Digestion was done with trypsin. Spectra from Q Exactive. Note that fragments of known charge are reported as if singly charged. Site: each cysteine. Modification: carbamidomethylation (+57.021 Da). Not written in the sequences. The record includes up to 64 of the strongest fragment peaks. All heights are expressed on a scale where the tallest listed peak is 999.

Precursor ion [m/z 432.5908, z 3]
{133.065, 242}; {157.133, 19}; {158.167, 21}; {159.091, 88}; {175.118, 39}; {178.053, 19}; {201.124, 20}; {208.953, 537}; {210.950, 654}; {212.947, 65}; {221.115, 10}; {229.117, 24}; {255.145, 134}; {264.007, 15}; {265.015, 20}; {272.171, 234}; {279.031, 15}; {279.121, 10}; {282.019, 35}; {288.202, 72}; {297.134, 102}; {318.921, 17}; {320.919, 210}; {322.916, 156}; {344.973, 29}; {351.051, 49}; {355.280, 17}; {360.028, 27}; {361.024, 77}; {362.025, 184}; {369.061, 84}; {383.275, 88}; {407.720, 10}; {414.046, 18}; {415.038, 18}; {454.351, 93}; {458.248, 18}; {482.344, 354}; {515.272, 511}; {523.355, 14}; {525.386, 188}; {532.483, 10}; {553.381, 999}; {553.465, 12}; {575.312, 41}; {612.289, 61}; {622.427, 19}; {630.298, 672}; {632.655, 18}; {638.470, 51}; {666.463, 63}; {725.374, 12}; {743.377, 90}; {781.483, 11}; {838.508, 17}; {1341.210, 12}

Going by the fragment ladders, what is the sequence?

The precursor is at m/z 432.5908, its charge is 3+, and its neutral mass is 1294.751 Da.

From a start of water plus a proton (19.018), the y ions read from the C-terminal end:
y1 175.118: +156.100 = R
y2 272.171: +97.053 = P
y3 458.248: +186.077 = W
y4 515.272: +57.024 = G
y5 630.298: +115.026 = D
y6 743.377: +113.079 = L/I
From the final y ion to the full peptide (MH+): 552.38 = an unassigned stretch

b ladder, starting at 1.007 for a proton, read from the N-terminus:
b(n) 383.275: +382.268 = an unassigned stretch
b(n) 482.344: +99.069 = V
b(n) 553.381: +71.037 = A
b(n) 666.463: +113.082 = L/I
b(n) 781.483: +115.020 = D
b(n) 838.508: +57.025 = G
The last b ion falls 439.24 short of MH+ minus water, which corresponds to an unassigned stretch

The steps fix [gap 382.268]VALDGWPR, where a mass stands for residues that they leave open. Read L as L or I.

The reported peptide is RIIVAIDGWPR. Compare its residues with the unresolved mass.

- RII: calculated 382.269, observed 382.268
The peptide's calculated mass is 1294.751 Da.

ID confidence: 0.99
Peak labels: y1 = 175.118; y2 = 272.171; y3 = 458.248; y4 = 515.272; y5 = 630.298; y6 = 743.377; b3 = 383.275; b4 = 482.344; b5 = 553.381; b6 = 666.463; b7 = 781.483; b8 = 838.508; y2-NH3 = 255.145; y3-NH3^2+ = 221.115; y5-H2O = 612.289; y6-H2O = 725.374; a3 = 355.280; a4 = 454.351; a5 = 525.386; a6 = 638.470; int ID-CO = 201.124; int ID = 229.117; Imm-W = 159.091